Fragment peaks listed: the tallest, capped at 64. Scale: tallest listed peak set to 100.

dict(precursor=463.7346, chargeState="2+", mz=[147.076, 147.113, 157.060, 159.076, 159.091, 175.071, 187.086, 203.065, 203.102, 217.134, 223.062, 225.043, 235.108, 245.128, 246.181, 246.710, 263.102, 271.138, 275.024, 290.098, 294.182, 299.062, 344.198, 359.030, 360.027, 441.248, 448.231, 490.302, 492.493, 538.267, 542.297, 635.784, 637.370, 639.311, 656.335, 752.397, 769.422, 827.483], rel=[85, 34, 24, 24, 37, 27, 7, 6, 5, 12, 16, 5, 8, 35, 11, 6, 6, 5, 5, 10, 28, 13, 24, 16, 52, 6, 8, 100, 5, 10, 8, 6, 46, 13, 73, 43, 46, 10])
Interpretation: SSDFPFVK 0.99
Mods: none; Formula: C44H63N9O13; Monoisotopic mass: 925.4545 Da; Bonds covered: 5 of 7; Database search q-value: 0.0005; Taxon: Caenorhabditis elegans
Annotated peaks: [(147.076, "a2"), (147.113, "y1"), (157.060, "b2-H2O"), (175.071, "b2"), (203.065, "int. SD"), (217.134, "int. FP-CO"), (235.108, "int. DF-CO"), (245.128, "int. FP"), (246.181, "y2"), (263.102, "int. DF"), (290.098, "b3"), (344.198, "int. PFV"), (490.302, "y4"), (637.370, "y5"), (752.397, "y6")]

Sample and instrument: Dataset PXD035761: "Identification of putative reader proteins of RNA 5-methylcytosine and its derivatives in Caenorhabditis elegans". The sample is from Caenorhabditis elegans. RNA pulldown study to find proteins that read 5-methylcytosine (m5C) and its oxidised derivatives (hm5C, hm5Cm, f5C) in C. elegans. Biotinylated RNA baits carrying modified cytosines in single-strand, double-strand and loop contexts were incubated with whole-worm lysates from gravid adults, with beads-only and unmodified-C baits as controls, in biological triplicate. Sample conditions: material: whole worm lysate, RNA bait pulldown; time: gravid adult; medium: NGM plates with E. coli HB101. Protease: trypsin. The data come from Q Exactive. Where isotope peaks gave a fragment's charge, it was converted to its singly charged m/z.